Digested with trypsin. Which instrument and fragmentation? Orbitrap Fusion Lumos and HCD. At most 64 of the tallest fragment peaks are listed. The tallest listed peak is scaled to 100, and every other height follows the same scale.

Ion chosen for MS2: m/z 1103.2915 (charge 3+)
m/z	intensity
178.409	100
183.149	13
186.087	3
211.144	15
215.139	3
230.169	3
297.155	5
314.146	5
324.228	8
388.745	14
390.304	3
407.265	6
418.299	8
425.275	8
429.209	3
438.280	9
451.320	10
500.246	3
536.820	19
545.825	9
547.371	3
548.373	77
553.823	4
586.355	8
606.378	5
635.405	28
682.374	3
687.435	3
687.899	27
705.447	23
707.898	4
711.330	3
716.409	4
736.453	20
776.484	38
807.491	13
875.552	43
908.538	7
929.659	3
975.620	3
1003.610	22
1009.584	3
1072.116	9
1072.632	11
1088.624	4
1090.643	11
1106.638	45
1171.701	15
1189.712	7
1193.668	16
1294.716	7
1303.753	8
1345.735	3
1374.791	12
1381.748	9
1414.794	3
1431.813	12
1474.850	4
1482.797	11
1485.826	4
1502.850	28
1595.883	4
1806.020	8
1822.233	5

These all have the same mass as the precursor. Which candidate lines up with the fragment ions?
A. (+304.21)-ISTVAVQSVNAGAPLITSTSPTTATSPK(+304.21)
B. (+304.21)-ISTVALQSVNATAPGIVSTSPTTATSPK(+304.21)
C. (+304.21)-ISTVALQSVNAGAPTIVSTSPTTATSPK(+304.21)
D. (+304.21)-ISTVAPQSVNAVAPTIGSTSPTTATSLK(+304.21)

A = (+304.21)-ISTVAVQSVNAGAPLITSTSPTTATSPK(+304.21).

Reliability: 99%
Identified fragments: 451.320 = y1 +K(+304.21) | 548.373 = y2 +P | 635.405 = y3 +S | 736.453 = y4 +T | 807.491 = y5 +A | 908.538 = y6 +T | 1009.584 = y7 +T | 1106.638 = y8 +P | 553.823 = y8²⁺ | 1193.668 = y9 +S | 1294.716 = y10 +T | 1381.748 = y11 +S | 1482.797 = y12 +T | 1595.883 = y13 +I | 1806.020 = y15 +PL | 418.299 = b1 +(+304.21)-I | 606.378 = b3 +ST | 705.447 = b4 +V | 776.484 = b5 +A | 875.552 = b6 +V | 1003.610 = b7 +Q | 1090.643 = b8 +S | 1189.712 = b9 +V | 1303.753 = b10 +N | 1374.791 = b11 +A | 1431.813 = b12 +G | 1502.850 = b13 +A | 1088.624 = y8-H2O | 682.374 = y11-H2O²⁺ | 687.435 = b4-H2O | 1072.632 = b8-H2O | 1171.701 = b9-H2O | 1414.794 = b12-NH3 | 1485.826 = b13-NH3 | 390.304 = a1 | 975.620 = a7 | 1474.850 = a13 | 183.149 = PL-CO internal | 186.087 = NA internal | 211.144 = PL internal | 215.139 = IT internal | 297.155 = AGAP internal | 314.146 = NAGA internal | 324.228 = PLI internal | 425.275 = PLIT internal | 429.209 = QSVN internal